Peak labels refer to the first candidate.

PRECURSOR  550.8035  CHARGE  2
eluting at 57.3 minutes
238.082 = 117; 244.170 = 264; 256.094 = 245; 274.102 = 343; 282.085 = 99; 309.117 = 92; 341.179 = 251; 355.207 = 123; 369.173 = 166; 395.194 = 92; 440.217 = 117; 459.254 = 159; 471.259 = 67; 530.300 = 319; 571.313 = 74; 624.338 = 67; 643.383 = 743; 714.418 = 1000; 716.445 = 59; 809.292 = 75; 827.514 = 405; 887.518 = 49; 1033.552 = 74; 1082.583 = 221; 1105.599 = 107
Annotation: 244.170 y2, 256.094 b3-H2O, 274.102 b3, 355.207 y3-NH3, 369.173 b4-H2O, 440.217 b5-H2O, 459.254 y4, 530.300 y5, 571.313 b6, 624.338 b7-H2O, 643.383 y6, 714.418 y7, 827.514 y8
Plausible peptides:
1. DGTIAIASQPK (99%)
Elemental formula: C47H81N13O17
Theoretical neutral mass: 1099.5873 Da
Explained intensity: 76%
Bond coverage: 6 of 10
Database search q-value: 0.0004
Order not shown by the fragments: D1-T3, S8-Q9, P10-K11

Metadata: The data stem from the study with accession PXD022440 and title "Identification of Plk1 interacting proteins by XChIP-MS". The origin of the sample is Xenopus laevis. Experimental condition: material: chromatin immunoprecipitate from sperm nuclei replicated in egg extract; extract: formaldehyde cross-linked chromatin immunoprecipitation, in-gel tryptic digest. The peptides come from proteins digested with trypsin. MS/MS acquired on TripleTOF 4600.